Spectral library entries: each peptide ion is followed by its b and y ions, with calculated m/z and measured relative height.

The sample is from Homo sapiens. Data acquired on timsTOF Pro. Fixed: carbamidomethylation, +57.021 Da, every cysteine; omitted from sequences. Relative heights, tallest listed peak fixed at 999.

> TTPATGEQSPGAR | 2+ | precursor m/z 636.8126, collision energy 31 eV
371.193 999 b4+
400.230 572 y4+
487.262 563 y5+
615.321 818 y6+
801.385 390 y8+
902.433 545 y9+
973.470 926 y10+
1070.522 854 y11+

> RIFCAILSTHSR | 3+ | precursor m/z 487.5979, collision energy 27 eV
270.192 353 b2+
294.148 246 y5++
350.690 353 y6++
399.210 515 y3+
417.261 266 b3+
500.258 272 y4+
577.292 249 b4+
587.290 629 y5+
648.329 999 b5+
700.374 340 y6+
761.413 357 b6+
813.458 145 y7+
874.497 225 b7+

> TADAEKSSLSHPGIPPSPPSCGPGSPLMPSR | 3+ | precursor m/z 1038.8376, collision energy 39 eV
288.119 658 b3+
359.156 439 b4+
488.199 500 b5+
844.435 999 y8+
886.944 518 b18++
1314.157 658 y26++